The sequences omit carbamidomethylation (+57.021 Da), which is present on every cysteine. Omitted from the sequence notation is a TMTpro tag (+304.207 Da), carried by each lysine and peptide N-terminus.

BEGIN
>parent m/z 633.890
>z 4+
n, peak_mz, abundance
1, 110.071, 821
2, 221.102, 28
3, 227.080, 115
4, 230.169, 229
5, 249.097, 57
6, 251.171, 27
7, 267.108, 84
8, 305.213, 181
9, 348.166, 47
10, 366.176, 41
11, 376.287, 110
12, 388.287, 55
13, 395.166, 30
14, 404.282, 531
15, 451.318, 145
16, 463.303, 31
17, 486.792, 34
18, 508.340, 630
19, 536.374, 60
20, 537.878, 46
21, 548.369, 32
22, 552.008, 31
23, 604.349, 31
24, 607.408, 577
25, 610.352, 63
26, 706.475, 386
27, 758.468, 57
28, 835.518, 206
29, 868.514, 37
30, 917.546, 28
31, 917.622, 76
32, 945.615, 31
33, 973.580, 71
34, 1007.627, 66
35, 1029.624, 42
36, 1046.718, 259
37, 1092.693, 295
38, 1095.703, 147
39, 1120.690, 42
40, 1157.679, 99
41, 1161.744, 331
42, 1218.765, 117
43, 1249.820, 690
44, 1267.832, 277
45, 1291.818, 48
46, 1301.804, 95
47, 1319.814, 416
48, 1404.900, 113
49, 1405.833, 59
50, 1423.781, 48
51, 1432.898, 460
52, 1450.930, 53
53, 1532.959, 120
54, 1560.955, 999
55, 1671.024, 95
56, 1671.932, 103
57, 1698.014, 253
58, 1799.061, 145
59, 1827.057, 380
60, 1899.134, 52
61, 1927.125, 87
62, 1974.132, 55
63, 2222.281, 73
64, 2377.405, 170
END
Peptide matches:
- VPLKN[Deamidated]GTLQHEVVGK: 99%
Modifications: deamidation on N5 | Calculated monoisotopic mass: 2531.5257 Da | Intensity explained: 69% | Bond coverage: 12 of 14 | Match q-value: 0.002 | Observed mass: 2531.531 Da
Peak identities:
m/z 110.07: immonium H
m/z 249.10: int. HE-H2O
m/z 267.11: int. HE
m/z 305.21: intact tag
m/z 348.17: int. HEV-H2O
m/z 366.18: int. HEV
m/z 376.29: a(1)
m/z 395.17: int. QHE
m/z 404.28: b(1)
m/z 451.32: y(1)
m/z 486.79: y(6)++
m/z 508.34: y(2)
m/z 607.41: y(3)
m/z 706.48: y(4)
m/z 758.47: int. PLKN[Deamidated]
m/z 835.52: y(5)
m/z 1046.72: b(4)
m/z 1161.74: b(5)
m/z 1218.77: b(6)
m/z 1291.82: a(7)
m/z 1301.80: b(7)-H2O
m/z 1319.81: b(7)
m/z 1404.90: a(8)
m/z 1432.90: b(8)
m/z 1532.96: a(9)
m/z 1560.96: b(9)
m/z 1698.01: b(10)
m/z 1799.06: a(11)
m/z 1827.06: b(11)

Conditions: The proteins underwent trypsin digestion. MS instrument: Orbitrap Exploris 480. These are deconvoluted peaks, so an ion of higher charge, the precursor included, can appear at its 1+ m/z.